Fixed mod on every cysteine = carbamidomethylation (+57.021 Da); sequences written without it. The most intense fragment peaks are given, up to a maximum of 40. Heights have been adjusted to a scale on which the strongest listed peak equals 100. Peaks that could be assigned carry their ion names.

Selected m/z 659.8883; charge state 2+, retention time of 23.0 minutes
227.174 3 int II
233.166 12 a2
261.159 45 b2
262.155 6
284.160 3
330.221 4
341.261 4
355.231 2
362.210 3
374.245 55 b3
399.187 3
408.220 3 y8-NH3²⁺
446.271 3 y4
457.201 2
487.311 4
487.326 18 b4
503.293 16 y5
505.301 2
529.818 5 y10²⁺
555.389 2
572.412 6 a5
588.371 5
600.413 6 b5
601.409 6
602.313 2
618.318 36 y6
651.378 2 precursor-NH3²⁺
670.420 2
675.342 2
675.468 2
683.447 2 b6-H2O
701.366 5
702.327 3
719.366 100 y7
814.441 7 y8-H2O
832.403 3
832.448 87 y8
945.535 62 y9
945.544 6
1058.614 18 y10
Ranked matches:
1. LFIILTDGSIAR [near certain, 99%]
Intensity explained: 87%
Backbone bonds with an ion: 7 of 11
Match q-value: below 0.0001
Protein's organism: Akkermansia muciniphila
Residues the ladder does not order: L1-F2, S9-R12

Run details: The sample under study is from Akkermansia muciniphila ATCC BAA-835. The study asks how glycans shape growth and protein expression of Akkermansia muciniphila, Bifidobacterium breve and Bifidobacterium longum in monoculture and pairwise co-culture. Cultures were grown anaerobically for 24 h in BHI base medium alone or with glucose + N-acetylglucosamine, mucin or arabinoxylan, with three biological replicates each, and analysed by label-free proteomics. Peptides were generated by digestion with trypsin. The data come from timsTOF Pro.